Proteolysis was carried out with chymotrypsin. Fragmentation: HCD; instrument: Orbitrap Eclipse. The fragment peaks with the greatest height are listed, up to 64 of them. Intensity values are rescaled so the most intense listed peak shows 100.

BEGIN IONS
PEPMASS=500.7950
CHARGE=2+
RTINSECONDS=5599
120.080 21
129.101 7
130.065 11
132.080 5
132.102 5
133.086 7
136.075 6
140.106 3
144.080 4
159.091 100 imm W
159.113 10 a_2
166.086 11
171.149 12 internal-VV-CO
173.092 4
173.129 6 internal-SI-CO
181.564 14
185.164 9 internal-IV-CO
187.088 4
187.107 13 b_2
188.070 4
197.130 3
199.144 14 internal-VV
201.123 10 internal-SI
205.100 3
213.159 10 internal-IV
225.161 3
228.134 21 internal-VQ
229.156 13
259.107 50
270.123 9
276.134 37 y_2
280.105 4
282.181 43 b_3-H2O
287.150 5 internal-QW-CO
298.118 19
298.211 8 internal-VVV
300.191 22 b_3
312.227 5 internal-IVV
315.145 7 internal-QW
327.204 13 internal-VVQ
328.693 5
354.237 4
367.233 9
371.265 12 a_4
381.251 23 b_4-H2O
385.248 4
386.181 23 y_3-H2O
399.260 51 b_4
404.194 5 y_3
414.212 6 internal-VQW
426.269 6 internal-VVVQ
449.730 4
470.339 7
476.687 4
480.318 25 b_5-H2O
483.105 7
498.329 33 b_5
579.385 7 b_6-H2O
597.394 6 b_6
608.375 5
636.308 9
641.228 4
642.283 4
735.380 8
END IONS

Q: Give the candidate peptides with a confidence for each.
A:
- VSIVVVQWA 0.99

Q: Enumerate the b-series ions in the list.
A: b2, b3, b4, b5 and b6.

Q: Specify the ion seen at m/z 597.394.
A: For m/z 597.394, the assignment is b_6: the first 6 residues (VSIVVV), charge 1+.